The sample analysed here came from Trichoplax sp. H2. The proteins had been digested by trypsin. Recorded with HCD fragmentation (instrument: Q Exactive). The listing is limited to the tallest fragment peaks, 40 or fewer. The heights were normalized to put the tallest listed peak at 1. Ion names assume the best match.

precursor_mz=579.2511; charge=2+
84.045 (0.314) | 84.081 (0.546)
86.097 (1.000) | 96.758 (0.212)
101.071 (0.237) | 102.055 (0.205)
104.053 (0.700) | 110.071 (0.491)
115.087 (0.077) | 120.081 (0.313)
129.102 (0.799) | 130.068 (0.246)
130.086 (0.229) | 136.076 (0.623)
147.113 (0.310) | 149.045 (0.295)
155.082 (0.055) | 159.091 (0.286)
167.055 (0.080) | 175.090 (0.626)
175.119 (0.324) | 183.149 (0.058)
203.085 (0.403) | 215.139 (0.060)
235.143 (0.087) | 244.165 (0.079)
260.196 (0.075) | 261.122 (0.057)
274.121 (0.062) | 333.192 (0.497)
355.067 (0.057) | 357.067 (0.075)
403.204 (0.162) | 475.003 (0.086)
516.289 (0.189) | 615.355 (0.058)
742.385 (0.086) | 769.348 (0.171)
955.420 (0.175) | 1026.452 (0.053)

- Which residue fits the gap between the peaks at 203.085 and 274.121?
  The peaks are 71.036 apart, matching alanine (A) with residue mass 71.037.

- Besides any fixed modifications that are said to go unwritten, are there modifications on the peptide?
  Yes, it bears carbamidomethylation on C5.

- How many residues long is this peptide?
  Number of residues: 10.

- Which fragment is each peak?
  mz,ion
147.113,y1+
260.196,y2+
769.348,y6+
955.420,y8+
1026.452,y9+
203.085,b2+
274.121,b3+
129.102,y1-H2O+
130.086,y1-NH3+
175.090,a2+
84.045,immonium E-H2O
84.081,immonium K-NH3
86.097,immonium L/I
102.055,immonium E
104.053,immonium M
136.076,immonium Y

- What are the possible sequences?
  MAADC[+57.0215]GYELK [almost certain, 99%]